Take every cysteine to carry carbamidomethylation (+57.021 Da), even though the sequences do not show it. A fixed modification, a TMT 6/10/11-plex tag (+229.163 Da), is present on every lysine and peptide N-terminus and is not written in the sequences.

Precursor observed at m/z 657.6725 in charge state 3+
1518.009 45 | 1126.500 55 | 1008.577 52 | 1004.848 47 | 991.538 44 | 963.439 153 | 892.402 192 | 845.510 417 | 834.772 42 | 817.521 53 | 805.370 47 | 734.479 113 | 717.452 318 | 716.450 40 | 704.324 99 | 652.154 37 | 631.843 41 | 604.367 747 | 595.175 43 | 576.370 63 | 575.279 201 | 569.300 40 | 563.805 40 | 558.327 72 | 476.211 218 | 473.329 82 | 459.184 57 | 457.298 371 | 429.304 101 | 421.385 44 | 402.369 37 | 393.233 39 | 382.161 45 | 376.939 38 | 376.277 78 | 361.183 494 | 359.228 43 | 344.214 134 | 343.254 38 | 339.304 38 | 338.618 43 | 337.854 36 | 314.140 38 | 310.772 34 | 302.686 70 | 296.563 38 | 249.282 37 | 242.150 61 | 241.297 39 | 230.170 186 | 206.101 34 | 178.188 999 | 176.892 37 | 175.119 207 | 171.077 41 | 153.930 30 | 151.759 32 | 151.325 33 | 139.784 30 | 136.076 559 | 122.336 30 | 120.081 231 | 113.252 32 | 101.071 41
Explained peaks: 175.119 = y1, 361.183 = y3, 476.211 = y4, 575.279 = y5, 704.324 = y6, 805.370 = y7, 892.402 = y8, 963.439 = y9, 1126.500 = y10, 344.214 = b1, 457.298 = b2, 604.367 = b3, 717.452 = b4, 845.510 = b5, 1008.577 = b6, 459.184 = y4-NH3, 991.538 = b6-NH3, 429.304 = a2, 576.370 = a3, 242.150 = int(LQ), 101.071 = Q immonium, 120.081 = F immonium, 136.076 = Y immonium, 230.170 = tag ion
Possible identities:
- NIFLQYASTEVDGER (0.99)
Modified residues: only the fixed ones
Elemental formula: C84[13C]4H136N21[15N]O29
Calculated monoisotopic mass: 1969.9948 Da
Share of listed intensity explained: 65%
Bond coverage: 13 of 14
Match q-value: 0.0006
Protein: Electrogenic aspartate/glutamate antiporter SLC25A12, mitochondrial (SLC25A12, O75746)

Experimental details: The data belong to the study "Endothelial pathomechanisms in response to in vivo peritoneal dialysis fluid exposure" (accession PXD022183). The sample under study is from Homo sapiens. The protein sample was treated with trypsin for digestion. The instrument in this experiment was Q Exactive; ions were fragmented by HCD.